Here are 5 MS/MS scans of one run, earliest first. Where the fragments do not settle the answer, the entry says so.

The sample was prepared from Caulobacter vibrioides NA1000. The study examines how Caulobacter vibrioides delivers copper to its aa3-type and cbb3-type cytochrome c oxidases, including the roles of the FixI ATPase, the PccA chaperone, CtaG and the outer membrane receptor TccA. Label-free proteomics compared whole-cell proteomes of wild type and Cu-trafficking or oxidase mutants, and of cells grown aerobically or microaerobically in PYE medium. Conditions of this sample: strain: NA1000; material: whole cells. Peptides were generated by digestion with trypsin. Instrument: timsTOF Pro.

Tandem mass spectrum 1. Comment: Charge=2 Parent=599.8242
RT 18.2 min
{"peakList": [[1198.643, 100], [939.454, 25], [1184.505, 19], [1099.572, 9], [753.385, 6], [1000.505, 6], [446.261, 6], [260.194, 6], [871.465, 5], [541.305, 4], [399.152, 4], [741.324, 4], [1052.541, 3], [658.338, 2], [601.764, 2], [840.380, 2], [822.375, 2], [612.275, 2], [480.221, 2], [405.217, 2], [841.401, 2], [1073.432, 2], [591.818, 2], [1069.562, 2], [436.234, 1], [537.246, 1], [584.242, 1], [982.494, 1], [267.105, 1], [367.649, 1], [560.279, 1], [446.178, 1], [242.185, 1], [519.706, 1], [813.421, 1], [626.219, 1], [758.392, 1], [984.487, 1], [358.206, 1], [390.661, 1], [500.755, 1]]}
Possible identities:
1. VVEGRPDADLK	firm
Mass error: -1.3 ppm | Share of listed intensity explained: 76% | Protein: Tryptophan halogenase (CCNA_02897, A0A0H3CDD3) | Organism: Caulobacter vibrioides | Order not fixed by the main ion series: G4-R5, P6-D7, A8-D9
Matched peaks: y2-H2O 242.19, y2 260.19, internal PDAD 399.15, y8++ 436.23, y4 446.26, y9++ 500.76, b5 541.31, y6 658.34, b7 753.39, y8 871.47, b9 939.45, y9-H2O 982.49, y9 1000.51, b10 1052.54, y10 1099.57, p 1198.64

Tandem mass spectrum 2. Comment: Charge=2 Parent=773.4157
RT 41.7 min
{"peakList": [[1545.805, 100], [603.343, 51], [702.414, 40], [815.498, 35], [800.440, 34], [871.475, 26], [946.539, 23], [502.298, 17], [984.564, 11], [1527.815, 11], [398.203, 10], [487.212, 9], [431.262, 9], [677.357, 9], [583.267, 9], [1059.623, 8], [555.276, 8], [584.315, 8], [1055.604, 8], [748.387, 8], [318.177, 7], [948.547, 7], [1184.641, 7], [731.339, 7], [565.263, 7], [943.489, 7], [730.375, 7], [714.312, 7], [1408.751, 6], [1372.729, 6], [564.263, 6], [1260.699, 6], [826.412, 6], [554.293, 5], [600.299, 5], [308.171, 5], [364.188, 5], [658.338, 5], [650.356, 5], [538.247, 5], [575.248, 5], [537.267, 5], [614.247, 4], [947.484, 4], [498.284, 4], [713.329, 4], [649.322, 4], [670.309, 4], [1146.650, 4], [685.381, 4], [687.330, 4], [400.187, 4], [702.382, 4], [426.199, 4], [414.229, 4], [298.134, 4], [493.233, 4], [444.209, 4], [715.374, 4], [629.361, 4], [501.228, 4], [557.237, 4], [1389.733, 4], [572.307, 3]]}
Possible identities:
1. GVENSLMLVTALNGK	firm
Mass error: -4.1 ppm | Share of listed intensity explained: 43% | Protein: Fumarate hydratase class II (fumC, Q9A6I5) | Organism: Caulobacter vibrioides | Order not fixed by the main ion series: G1-V2, N13-K15
Matched peaks: y3 318.18, b4 400.19, y4-NH3 414.23, y4 431.26, internal ENSL 444.21, b5 487.21, y5 502.30, a6 572.31, b6-NH3 583.27, b6 600.30, y6 603.34, y7-NH3 685.38, y7 702.41, b7-H2O 713.33, b7-NH3 714.31, b7 731.34, y8 815.50, b8-H2O 826.41, b9 943.49, y9 946.54, y10 1059.62, y11 1146.65, y12 1260.70, y13 1389.73
Probable second peptide in the scan: TYVEALAPFGLNPR, charge 2, m/z 774.41; its peaks: b3 364.19, b5 564.26, b7 748.39, y7 800.44, y8 871.48, y9 984.56, y10 1055.60, y11 1184.64

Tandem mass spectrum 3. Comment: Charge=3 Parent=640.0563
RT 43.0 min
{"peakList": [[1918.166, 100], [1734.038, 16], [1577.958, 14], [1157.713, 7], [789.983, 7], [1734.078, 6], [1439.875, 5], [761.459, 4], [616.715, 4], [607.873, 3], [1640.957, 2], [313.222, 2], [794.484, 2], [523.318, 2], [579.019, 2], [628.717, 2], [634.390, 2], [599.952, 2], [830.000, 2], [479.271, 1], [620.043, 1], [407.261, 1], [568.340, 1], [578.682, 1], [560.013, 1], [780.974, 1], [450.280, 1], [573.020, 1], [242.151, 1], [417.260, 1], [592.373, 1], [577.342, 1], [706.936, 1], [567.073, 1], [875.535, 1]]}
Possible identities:
1. ALGVHTRPVLLGPVTFLK	good
Mass error: -4.9 ppm | Share of listed intensity explained: 77% | Protein: 5-methyltetrahydropteroyltriglutamate--homocysteine methyltransferase (metE, Q9AAW1) | Organism: Caulobacter vibrioides | Order not fixed by the main ion series: A1-L2, H5-R7, P8-L11, P13-T15, L17-K18
Matched peaks: b3 242.15, y3 407.26, y11++ 592.37, b12++ 607.87, p-NH3+++ 634.39, y7 761.46, y14-NH3++ 780.97, b16++ 830.00, b11 1157.71, y14 1577.96, b16-H2O 1640.96, y16 1734.04, p 1918.17

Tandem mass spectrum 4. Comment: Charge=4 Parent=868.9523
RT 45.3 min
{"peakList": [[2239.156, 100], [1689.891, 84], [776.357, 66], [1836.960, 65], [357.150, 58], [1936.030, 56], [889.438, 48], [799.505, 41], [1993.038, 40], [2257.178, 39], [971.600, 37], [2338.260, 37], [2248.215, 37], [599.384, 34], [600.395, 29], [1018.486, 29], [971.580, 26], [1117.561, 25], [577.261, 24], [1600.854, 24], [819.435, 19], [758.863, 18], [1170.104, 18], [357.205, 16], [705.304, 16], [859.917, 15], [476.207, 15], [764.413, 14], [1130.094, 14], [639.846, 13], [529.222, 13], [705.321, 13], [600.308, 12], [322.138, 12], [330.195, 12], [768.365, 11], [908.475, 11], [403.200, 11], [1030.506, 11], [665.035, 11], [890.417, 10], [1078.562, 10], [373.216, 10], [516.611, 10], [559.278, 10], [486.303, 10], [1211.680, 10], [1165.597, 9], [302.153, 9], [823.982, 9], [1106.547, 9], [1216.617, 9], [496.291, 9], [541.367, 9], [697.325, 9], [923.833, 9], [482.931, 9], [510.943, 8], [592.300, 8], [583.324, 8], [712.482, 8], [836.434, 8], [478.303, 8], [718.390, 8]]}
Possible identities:
1. KTVLAPTSAHGTNPATAAFVGYTVVEIAQTEDGR	good
Mass error: +4.8 ppm | Share of listed intensity explained: 57% | Protein: Probable glycine dehydrogenase (decarboxylating) subunit 2 (gcvPB, Q9A354) | Organism: Caulobacter vibrioides | Order not fixed by the main ion series: K1-N13, P14-A15, E31-R34
Matched peaks: internal GYT 322.14, y4 476.21, b15+++ 482.93, b16+++ 516.61, y10++ 559.28, y5 577.26, y11-NH3++ 600.31, b13++ 639.85, b21+++ 665.04, y6 705.32, y7 776.36, b18-H2O++ 836.43, y8 889.44, y9 1018.49, b22++ 1078.56, y10 1117.56, b24-NH3++ 1170.10, y11 1216.62, b17-H2O 1600.85, b18 1689.89, b19 1836.96, b20 1936.03, b21 1993.04, b23-H2O 2239.16, b23 2257.18, b24-H2O 2338.26
Probable second peptide in the scan: NAGNPFLKPEESYSVTASLIITPR, charge 3, m/z 868.79; its peaks: b4 357.15, y4 486.30, y5 599.38, y7 799.51, y20 2248.22

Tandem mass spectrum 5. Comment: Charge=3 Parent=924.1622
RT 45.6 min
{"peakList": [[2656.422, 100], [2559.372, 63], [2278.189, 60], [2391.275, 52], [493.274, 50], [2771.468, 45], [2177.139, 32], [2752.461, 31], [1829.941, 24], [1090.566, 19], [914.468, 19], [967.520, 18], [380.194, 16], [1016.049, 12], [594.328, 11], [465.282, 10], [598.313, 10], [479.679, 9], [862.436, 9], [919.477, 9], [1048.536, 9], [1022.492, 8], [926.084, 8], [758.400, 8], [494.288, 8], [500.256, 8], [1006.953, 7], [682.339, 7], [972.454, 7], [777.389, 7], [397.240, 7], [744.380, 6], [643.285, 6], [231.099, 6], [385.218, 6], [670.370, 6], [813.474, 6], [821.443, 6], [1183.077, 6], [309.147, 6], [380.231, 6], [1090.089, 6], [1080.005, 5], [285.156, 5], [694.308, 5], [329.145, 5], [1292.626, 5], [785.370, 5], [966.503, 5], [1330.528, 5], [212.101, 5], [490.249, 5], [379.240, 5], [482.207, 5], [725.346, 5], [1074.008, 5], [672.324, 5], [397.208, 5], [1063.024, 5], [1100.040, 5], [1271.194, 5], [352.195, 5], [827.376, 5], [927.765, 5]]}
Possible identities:
1. GGPPALTFVENPDILATLSASGPHRPR	tentative
Matched peaks: b3 212.10, a5 352.20, b5 380.19, a6 465.28, b6 493.27, b7 594.33, y24-H2O++ 1271.19, y20 2177.14, y21 2278.19, y22 2391.28, y24 2559.37, y25 2656.42